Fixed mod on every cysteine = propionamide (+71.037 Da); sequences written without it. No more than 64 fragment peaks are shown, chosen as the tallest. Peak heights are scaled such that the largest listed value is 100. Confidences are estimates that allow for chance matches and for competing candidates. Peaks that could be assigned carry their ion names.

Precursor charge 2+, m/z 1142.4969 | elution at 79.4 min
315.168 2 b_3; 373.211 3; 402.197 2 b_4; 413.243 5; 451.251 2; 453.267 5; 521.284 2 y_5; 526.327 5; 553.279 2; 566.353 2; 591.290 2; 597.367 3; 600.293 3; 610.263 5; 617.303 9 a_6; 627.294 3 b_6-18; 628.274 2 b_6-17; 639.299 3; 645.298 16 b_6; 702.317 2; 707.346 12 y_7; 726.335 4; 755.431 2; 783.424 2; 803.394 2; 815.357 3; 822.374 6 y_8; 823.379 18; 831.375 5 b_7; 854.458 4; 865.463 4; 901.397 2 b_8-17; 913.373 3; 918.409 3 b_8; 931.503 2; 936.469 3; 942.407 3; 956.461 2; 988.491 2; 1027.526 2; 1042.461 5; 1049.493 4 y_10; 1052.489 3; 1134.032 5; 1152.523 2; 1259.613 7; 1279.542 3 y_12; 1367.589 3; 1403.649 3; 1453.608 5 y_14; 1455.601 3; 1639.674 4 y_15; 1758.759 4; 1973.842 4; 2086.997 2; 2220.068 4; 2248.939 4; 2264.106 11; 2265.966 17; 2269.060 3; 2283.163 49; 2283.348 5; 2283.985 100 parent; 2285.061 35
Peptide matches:
1. SNISGWWSSDDNLDGEAGAFR	99%
Monoisotopic mass: 2282.9829 Da
Bonds covered: 10 of 20
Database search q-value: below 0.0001
Precursor neutral mass: 2282.979 Da

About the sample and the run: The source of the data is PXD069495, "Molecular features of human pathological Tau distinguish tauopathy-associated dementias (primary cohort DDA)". The sample was sourced from Homo sapiens. Sample details: material: cerebral cortex; clinical group: chronic traumatic encephalopathy; extract: sarkosyl-insoluble fraction. Digested with trypsin. Which instrument? timsTOF Pro.